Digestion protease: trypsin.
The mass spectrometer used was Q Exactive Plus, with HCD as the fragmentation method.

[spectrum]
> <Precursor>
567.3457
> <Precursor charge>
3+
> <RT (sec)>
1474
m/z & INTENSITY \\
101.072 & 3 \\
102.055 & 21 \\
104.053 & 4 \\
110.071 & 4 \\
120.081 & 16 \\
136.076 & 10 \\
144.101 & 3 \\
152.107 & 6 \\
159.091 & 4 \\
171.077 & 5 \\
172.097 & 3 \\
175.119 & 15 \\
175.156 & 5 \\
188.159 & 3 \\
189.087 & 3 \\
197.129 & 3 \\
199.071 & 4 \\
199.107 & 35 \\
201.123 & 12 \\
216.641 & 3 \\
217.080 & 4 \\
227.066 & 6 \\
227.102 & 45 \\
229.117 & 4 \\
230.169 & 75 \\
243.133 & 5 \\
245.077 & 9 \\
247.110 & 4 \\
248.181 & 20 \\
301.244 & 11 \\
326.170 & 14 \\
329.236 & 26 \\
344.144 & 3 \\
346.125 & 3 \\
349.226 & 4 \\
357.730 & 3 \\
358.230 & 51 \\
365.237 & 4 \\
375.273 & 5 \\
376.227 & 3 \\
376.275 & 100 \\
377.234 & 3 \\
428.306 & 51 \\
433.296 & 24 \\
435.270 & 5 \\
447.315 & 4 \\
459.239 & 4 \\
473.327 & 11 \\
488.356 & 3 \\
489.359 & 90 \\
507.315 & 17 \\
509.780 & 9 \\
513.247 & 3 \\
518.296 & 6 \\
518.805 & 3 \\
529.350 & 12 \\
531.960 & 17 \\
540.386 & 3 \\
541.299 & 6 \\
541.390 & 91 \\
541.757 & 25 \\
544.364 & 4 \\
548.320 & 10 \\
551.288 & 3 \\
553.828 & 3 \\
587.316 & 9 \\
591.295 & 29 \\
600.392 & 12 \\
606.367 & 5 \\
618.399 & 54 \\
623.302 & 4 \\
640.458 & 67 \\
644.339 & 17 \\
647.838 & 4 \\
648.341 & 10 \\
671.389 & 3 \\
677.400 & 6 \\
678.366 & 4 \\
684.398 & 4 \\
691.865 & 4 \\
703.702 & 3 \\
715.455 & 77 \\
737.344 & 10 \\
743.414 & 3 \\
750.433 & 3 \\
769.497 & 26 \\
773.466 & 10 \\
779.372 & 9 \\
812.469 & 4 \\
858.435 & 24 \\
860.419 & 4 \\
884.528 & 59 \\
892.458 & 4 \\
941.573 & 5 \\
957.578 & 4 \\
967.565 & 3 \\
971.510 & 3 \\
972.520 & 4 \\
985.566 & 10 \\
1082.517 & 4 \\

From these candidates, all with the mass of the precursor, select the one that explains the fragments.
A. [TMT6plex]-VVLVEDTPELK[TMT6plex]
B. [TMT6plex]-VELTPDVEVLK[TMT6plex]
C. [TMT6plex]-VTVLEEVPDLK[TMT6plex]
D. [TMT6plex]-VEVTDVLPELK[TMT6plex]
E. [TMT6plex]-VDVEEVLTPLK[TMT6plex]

Answer: A, [TMT6plex]-VVLVEDTPELK[TMT6plex]. Matches (b and y ions) = 12 for A, 3 for B, 4 for C, 7 for D and 3 for E.

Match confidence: 99%
Fragment annotation:
102.055 → E immonium
189.087 → internal-DT-CO
199.071 → internal-DT-H2O
199.107 → internal-TP
201.123 → internal-VE-CO
217.080 → internal-DT
227.066 → internal-ED-H2O
227.102 → internal-PE
229.117 → internal-VE
230.169 → intact tag
243.133 → internal-EL
245.077 → internal-ED
301.244 → a1
329.236 → b1
344.144 → internal-VED
346.125 → internal-EDT
349.226 → y4-H2O++
358.230 → y4++
376.275 → y1
428.306 → b2
489.359 → y2
541.390 → b3
600.392 → y3-H2O
618.399 → y3
640.458 → b4
715.455 → y4
769.497 → b5
884.528 → b6
957.578 → a7
967.565 → b7-H2O
985.566 → b7